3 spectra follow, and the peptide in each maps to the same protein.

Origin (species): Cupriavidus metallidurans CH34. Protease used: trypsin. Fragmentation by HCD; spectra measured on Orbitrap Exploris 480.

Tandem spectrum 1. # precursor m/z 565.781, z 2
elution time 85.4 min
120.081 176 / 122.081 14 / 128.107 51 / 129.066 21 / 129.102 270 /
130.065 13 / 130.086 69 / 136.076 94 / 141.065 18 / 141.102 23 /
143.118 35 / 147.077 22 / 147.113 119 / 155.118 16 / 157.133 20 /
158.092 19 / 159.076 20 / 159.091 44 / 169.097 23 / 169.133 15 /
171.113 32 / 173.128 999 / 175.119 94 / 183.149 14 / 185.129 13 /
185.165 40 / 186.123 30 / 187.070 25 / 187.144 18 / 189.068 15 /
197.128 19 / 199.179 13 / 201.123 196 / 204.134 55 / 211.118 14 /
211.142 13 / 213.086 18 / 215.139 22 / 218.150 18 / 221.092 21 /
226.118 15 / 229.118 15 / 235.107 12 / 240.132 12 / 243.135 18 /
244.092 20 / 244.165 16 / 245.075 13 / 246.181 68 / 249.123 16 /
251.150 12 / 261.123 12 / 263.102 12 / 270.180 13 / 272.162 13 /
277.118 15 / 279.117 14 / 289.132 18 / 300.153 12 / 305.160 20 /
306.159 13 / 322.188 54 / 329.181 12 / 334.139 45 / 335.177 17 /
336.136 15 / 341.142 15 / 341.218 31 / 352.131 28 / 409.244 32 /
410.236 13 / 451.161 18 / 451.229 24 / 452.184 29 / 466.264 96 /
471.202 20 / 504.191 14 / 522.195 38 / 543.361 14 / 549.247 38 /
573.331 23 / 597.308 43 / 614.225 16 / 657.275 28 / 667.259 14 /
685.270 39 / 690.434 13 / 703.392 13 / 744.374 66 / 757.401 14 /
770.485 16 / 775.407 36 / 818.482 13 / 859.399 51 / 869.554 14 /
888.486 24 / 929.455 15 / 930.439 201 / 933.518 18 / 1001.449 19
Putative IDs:
1. TVAN(+0.98)FMGYVK, 99%
Explained peaks: immonium F at 120.081, y1-H2O at 129.102, y1-NH3 at 130.086, immonium Y at 136.076, VA-CO internal at 143.118, y1 at 147.113, AN(+0.98)-CO internal at 159.076, VA internal at 171.113, a2 at 173.128, AN(+0.98) internal at 187.070, MG internal at 189.068, b2 at 201.123, GY internal at 221.092, N(+0.98)F-CO internal at 235.107, a3 at 244.165, y2 at 246.181, N(+0.98)F internal at 263.102, b3 at 272.162, FM internal at 279.117, AN(+0.98)F internal at 334.139, FMG internal at 336.136, MGY internal at 352.131, y3 at 409.244, N(+0.98)FMG internal at 451.161, y4 at 466.264, y5 at 597.308, y6 at 744.374, y7 at 859.399, y8 at 930.439

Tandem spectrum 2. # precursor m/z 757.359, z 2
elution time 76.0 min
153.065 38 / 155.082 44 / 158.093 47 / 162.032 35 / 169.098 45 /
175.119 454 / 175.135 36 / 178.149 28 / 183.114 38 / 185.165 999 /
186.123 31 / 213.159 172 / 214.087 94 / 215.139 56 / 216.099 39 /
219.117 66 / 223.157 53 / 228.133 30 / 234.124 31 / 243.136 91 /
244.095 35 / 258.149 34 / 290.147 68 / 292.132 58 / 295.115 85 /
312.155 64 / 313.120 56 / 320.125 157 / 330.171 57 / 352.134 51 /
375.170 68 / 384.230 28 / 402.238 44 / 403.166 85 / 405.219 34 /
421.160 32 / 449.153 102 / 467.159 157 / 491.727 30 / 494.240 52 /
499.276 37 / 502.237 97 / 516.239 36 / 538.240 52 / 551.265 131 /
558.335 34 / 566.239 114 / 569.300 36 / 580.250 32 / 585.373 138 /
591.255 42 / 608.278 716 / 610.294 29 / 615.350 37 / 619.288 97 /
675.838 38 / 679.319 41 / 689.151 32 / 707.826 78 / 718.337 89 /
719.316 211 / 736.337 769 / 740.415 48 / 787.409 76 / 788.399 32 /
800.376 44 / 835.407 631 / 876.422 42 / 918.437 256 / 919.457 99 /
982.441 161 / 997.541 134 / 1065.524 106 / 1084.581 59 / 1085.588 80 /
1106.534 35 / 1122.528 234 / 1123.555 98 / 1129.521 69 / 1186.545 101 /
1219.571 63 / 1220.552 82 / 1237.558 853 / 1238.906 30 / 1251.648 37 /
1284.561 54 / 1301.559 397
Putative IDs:
1. VIN(+0.98)GFM(+15.99)VQGGGFDR, 99%
Explained peaks: y1-NH3 at 158.093, y1 at 175.119, a2 at 185.165, b2 at 213.159, VQ internal at 228.133, y2 at 290.147, N(+0.98)GF internal at 320.125, GFM(+15.99) internal at 352.134, M(+15.99)VQ internal at 375.170, N(+0.98)GFM(+15.99) internal at 467.159, y9^2+ at 491.727, y4 at 494.240, y5 at 551.265, y6-NH3 at 591.255, y6 at 608.278, b6 at 679.319, y13^2+ at 707.826, y7-H2O at 718.337, y7-NH3 at 719.316, y7 at 736.337, y8 at 835.407, y9 at 982.441, y11-CH4SO at 1122.528, y10 at 1129.521, y11 at 1186.545, y12-CH4SO at 1237.558, y12 at 1301.559

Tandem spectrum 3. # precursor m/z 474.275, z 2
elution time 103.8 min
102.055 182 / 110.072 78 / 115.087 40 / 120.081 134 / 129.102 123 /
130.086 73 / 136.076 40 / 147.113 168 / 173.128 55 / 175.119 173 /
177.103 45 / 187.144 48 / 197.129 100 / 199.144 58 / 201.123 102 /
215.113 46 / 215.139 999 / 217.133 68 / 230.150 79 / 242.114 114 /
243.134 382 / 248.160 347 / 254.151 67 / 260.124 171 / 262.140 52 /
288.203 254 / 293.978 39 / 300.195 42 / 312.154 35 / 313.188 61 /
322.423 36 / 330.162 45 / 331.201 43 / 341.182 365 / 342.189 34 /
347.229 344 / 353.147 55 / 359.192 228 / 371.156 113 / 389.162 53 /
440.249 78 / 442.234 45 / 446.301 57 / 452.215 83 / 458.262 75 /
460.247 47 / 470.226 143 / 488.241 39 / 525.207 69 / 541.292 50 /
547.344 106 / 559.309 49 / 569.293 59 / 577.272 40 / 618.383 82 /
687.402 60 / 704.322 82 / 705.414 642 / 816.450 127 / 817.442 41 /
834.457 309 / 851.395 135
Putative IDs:
1. IESATVVTK, 99%
Explained peaks: immonium E at 102.055, y1-H2O at 129.102, y1-NH3 at 130.086, y1 at 147.113, TV-CO internal at 173.128, VV internal at 199.144, TV internal at 201.123, a2 at 215.139, y2-H2O at 230.150, SAT-H2O internal at 242.114, b2 at 243.134, y2 at 248.160, SAT internal at 260.124, b3-H2O at 312.154, b3 at 330.162, y3 at 347.229, SATV internal at 359.192, y4 at 446.301, y5 at 547.344, y6 at 618.383, y7-H2O at 687.402, y7 at 705.414, y8-H2O at 816.450, y8 at 834.457

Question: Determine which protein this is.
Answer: Peptidyl-prolyl cis-trans isomerase (ppiA, Q1LPF7).

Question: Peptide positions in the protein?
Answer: TVANFMGYVK (62-71), VINGFMVQGGGFDR (83-96), IESATVVTK (194-202).

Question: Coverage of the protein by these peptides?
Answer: Residue count: 33 covered of 202 total (16%).